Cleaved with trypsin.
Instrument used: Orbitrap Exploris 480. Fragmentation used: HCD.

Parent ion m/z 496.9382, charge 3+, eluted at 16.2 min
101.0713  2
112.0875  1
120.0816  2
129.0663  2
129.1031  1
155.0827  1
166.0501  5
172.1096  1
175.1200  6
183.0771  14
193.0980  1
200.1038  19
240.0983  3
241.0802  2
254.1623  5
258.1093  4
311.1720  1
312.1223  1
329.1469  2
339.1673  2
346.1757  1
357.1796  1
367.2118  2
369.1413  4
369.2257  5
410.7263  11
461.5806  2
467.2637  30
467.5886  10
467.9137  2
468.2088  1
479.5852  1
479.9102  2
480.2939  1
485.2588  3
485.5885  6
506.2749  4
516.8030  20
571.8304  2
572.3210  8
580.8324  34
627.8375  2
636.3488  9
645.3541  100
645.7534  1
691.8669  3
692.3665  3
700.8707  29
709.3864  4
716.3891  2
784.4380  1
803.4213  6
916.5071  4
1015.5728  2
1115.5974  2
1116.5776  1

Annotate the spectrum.
m/z 175.12: y1 +R
m/z 506.27: y4 +PYA
m/z 367.21: y6(2+) +AR
m/z 410.73: y7(2+) +S
m/z 467.26: y8(2+) +L
m/z 516.80: y9(2+) +V
m/z 580.83: y10(2+) +Q
m/z 645.35: y11(2+) +E
m/z 709.39: y12(2+) +Q
m/z 200.10: b2 +AQ
m/z 329.15: b3 +E
m/z 716.39: y6-NH3
m/z 803.42: y7-NH3
m/z 916.51: y8-NH3
m/z 1015.57: y9-NH3
m/z 571.83: y10-H2O(2+)
m/z 572.32: y10-NH3(2+)
m/z 636.35: y11-H2O(2+)
m/z 700.87: y12-NH3(2+)
m/z 183.08: b2-NH3
m/z 312.12: b3-NH3
m/z 172.11: a2
m/z 240.10: int. QE-H2O
m/z 254.16: int. RP
m/z 258.11: int. QE
m/z 339.17: int. EQV-H2O
m/z 357.18: int. EQV
m/z 101.07: imm. Q
m/z 112.09: imm. R-NH3

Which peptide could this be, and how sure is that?
AQEQVLSARPYAR
Probability: 99%
Other possibilities: none in contention

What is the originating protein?
ATP synthase gamma chain (atpG, A0A1M6HNZ6, Desulfofundulus thermosubterraneus), residues 35 to 47.

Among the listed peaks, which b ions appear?
b2 and b3.

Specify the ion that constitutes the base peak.
Peak m/z 645.3541 -> y11(2+): the last 11 residues (EQVLSARPYAR), charge 2+.